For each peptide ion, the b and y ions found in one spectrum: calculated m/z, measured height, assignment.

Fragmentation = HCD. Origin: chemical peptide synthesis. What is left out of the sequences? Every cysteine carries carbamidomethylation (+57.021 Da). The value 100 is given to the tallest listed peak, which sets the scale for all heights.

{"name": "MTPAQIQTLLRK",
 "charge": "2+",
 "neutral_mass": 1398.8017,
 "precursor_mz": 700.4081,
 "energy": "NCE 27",
 "moz": [233.095, 303.214, 416.298, 500.319, 529.244, 529.382, 535.838, 584.364, 630.430, 634.888, 642.328, 758.488, 871.572, 999.631, 1070.668, 1167.721],
 "y": [6, 2, 1, 2, 1, 1, 2, 100, 3, 6, 1, 7, 6, 4, 2, 12],
 "label": ["b2", "y2", "y3", "y8^2+", "b5", "y4", "y9^2+", "y10^2+", "y5", "y11^2+", "b6", "y6", "y7", "y8", "y9", "y10"]}

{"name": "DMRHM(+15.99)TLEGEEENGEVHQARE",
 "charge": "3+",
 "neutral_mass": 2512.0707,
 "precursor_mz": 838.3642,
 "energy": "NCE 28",
 "moz": [148.060, 304.162, 320.662, 344.139, 370.196, 375.199, 394.663, 403.176, 463.228, 503.257, 515.726, 520.249, 540.235, 544.237, 584.771, 608.758, 640.316, 649.292, 673.279, 737.800, 739.385, 742.324, 788.318, 823.333, 868.427, 887.854, 901.402, 925.449, 937.388, 1030.444, 1039.492, 1168.534, 1216.509, 1297.577],
 "y": [25, 19, 69, 6, 25, 44, 25, 12, 31, 69, 31, 19, 6, 19, 19, 44, 100, 19, 44, 31, 50, 19, 12, 19, 12, 25, 12, 44, 12, 6, 31, 12, 6, 12],
 "label": ["y1", "y2", "y5^2+", "b5^2+", "y6^2+", "y3", "b6^2+", "b3", "y8^2+", "y4", "b8^2+", "y9^2+", "b4", "b9^2+", "y10^2+", "b10^2+", "y5", "y11^2+", "b11^2+", "b12^2+", "y6", "y13^2+", "b6", "b14^2+", "y7", "b15^2+", "b7", "y8", "b16^2+", "b8", "y9", "y10", "b10", "y11"]}

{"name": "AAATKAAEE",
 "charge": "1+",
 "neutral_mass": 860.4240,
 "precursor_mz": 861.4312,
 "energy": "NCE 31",
 "moz": [143.081, 214.119, 277.103, 315.166, 419.177, 443.261, 514.298, 547.272, 585.336, 648.320, 714.378, 719.357],
 "y": [11, 27, 3, 65, 5, 40, 100, 41, 68, 28, 50, 14],
 "label": ["b2", "b3", "y2", "b4", "y4", "b5", "b6", "y5", "b7", "y6", "b8", "y7"]}

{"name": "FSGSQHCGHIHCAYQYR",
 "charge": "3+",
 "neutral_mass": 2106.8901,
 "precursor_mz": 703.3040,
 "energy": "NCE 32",
 "moz": [175.119, 235.108, 379.161, 430.690, 499.219, 555.761, 624.291, 624.770, 629.304, 644.279, 652.801, 700.341, 732.817, 740.304, 801.346, 860.372, 908.891, 937.402, 980.918, 997.431, 1110.515, 1111.474, 1248.533, 1304.595],
 "y": [16, 23, 8, 7, 62, 8, 11, 21, 14, 9, 21, 48, 56, 9, 75, 100, 9, 61, 52, 82, 24, 15, 6, 15],
 "label": ["y1", "b2", "b4", "y6^2+", "y7^2+", "y8^2+", "y9^2+", "b11^2+", "y4", "b6", "y10^2+", "y5", "y11^2+", "b13^2+", "y12^2+", "y6", "y14^2+", "y15^2+", "y16^2+", "y7", "y8", "b10", "b11", "y10"]}